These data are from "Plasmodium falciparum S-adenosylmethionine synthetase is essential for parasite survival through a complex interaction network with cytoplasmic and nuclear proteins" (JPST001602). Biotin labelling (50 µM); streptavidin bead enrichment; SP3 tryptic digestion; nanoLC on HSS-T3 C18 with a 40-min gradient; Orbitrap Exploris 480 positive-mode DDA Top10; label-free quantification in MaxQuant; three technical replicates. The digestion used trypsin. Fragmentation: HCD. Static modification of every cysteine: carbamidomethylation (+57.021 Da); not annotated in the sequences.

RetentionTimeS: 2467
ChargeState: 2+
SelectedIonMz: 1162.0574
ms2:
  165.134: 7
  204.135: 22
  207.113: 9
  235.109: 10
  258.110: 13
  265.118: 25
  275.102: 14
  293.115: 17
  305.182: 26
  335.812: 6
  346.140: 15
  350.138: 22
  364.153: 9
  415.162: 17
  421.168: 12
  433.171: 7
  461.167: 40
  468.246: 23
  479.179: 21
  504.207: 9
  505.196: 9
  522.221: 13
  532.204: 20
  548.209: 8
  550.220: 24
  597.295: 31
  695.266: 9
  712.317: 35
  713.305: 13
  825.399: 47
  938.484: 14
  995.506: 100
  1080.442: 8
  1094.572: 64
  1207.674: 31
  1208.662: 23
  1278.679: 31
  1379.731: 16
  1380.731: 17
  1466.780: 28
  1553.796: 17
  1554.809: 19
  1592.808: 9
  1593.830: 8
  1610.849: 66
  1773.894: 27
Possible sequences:
  EYADAYGSSTAIVGILDEYTGK, probability 0.99
Elemental formula: C103H155N23O38
Theoretical neutral mass: 2322.0903 Da
Share of listed intensity explained: 84%
Bonds covered: 18 of 21
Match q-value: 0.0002
Neutral mass: 2322.100 Da
Assignments: 204.135 is y2; 305.182 is y3; 468.246 is y4; 597.295 is y5; 712.317 is y6; 825.399 is y7; 938.484 is y8; 995.506 is y9; 1094.572 is y10; 1207.674 is y11; 1379.731 is y13; 1466.780 is y14; 1553.796 is y15; 1610.849 is y16; 1773.894 is y17; 293.115 is b2; 364.153 is b3; 479.179 is b4; 550.220 is b5; 1592.808 is y16-H2O; 275.102 is b2-H2O; 346.140 is b3-H2O; 461.167 is b4-H2O; 532.204 is b5-H2O; 695.266 is b6-H2O; 265.118 is a2; 522.221 is a5; 207.113 is int(YA-CO); 235.109 is int(YA); 258.110 is int(ADA); 350.138 is int(YAD); 1380.731 is y13 isotope; 1554.809 is y15 isotope